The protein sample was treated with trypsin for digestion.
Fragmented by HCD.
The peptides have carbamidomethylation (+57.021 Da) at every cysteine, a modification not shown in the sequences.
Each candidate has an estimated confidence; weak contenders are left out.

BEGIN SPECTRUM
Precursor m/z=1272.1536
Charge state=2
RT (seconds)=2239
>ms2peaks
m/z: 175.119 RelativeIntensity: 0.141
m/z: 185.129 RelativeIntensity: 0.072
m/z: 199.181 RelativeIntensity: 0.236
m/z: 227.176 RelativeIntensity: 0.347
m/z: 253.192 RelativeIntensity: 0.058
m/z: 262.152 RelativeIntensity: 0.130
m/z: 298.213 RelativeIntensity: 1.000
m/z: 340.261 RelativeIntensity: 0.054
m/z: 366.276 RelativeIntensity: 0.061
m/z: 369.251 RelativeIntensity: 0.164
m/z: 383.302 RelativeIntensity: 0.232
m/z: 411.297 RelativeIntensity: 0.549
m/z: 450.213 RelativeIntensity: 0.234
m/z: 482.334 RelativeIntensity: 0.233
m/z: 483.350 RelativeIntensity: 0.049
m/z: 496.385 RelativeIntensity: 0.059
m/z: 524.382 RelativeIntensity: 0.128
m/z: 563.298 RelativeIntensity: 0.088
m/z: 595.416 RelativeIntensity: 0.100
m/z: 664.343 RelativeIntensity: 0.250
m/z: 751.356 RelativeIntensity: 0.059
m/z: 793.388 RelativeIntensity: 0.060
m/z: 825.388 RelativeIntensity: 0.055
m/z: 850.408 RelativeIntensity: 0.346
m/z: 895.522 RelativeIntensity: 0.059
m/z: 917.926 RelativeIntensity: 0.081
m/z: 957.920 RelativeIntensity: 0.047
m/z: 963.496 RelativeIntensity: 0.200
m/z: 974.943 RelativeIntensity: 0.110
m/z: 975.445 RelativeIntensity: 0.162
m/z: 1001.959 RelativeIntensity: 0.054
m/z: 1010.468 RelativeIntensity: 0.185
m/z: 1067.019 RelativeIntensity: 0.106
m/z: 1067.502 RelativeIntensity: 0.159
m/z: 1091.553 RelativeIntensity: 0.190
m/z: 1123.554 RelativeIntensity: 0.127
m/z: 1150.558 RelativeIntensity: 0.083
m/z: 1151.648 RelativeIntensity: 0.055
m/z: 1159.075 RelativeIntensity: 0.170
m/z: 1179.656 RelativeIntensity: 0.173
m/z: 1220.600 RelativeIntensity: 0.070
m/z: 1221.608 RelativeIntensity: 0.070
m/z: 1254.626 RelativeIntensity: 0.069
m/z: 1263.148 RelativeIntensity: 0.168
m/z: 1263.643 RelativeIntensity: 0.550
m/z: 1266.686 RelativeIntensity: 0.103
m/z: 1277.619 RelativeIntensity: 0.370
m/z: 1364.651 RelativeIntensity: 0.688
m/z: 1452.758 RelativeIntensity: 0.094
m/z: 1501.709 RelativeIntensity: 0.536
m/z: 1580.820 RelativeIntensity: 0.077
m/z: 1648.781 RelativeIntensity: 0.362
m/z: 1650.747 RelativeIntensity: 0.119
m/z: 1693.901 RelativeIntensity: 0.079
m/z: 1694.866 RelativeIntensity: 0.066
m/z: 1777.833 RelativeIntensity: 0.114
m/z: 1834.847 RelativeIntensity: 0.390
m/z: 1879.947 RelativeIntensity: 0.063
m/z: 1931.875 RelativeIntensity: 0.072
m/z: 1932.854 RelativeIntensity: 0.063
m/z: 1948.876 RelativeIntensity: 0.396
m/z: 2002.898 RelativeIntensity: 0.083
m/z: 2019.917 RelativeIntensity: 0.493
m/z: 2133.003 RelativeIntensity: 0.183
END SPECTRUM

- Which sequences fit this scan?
    LIALLANGEFHSGEQLGETLGMSR 0.99

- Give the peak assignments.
  - 298.21: b3
- 1364.65: y13
- 1263.64: parent-NH3 2+
- 411.30: b4
- 1501.71: y14
- 2019.92: y19
- 1948.88: y18
- 1834.85: y17
- 1277.62: y12
- 1648.78: y15
- 227.18: b2
- 850.41: y8
- 664.34: y6
- 199.18: a2
- 450.21: y4
- 383.30: a4
- 963.50: y9
- 1091.55: y10
- 1010.47: y19 2+
- 2133.00: y20
- 1179.66: b11
- 1159.08: y22 2+
- 1263.15: parent-H2O 2+
- 369.25: int(ALLA)
- 975.45: y18 2+ isotope
- 175.12: y1
- 262.15: y2
- 524.38: b5
- 1123.55: y21 2+
- 1777.83: y16
- 974.94: y18 2+
- 1067.02: y20 2+
- 1266.69: b12
- 595.42: b6
- 1452.76: b14
- 563.30: y5
- 2002.90: y19-NH3
- 1150.56: y22-NH3 2+
- 917.93: y17 2+
- 1693.90: b16
- 1580.82: b15
- 185.13: int(IA)
- 1931.88: y18-NH3
- 1221.61: y11 isotope
- 1220.60: y11
- 1879.95: b18
- 793.39: y7
- 751.36: y14 2+
- 895.52: b9
- 496.39: a5
- 1001.96: y19-NH3 2+